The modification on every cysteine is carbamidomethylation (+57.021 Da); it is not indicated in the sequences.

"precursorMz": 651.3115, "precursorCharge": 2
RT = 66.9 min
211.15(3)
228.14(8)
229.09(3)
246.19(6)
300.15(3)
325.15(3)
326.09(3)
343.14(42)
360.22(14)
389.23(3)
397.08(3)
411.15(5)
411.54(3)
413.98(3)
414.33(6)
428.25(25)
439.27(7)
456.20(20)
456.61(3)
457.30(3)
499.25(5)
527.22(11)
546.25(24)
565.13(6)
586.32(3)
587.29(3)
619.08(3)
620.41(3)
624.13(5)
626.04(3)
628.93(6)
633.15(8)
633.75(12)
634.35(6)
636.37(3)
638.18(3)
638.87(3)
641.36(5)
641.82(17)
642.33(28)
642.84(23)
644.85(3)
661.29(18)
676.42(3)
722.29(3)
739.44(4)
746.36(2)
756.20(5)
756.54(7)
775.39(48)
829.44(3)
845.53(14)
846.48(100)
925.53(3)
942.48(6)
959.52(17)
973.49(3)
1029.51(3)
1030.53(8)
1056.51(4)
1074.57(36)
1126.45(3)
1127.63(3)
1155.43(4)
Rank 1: LNDIANDWNAR
Confidence: 99%
Cleavages seen: 9 of 10; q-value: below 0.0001; Source protein: AAA+ ATPase domain-containing protein (AB1Y20_001654, A0AB34KE80); Protein's organism: Prymnesium parvum; Neutral mass: 1300.608 Da
Peak assignments:
211.15	b2-17
228.14	b2
246.19	y2
325.15	b3-18
326.09	b3-17
343.14	b3
360.22	y3
428.25	a4
439.27	b4-17
456.20	b4
527.22	b5
546.25	y4
641.36	b6
642.33	p-18(2+)
661.29	y5
739.44	b7-17
756.54	b7
775.39	y6
829.44	y7-17
846.48	y7
925.53	b8-17
959.52	y8
1074.57	y9
1127.63	b10

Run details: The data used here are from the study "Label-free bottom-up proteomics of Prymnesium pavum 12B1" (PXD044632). The sample derives from Prymnesium parvum. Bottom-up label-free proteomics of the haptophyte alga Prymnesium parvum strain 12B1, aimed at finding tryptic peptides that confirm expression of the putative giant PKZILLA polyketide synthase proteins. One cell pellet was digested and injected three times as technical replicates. The sample: strain: 12B1; material: lyophilized cell pellet; extract: tryptic peptides (urea/SDS lysate). Protein digestion was performed with trypsin. MS instrument: Orbitrap Fusion | fragmentation: CID. Expect fragment mass errors of up to 0.5 m/z.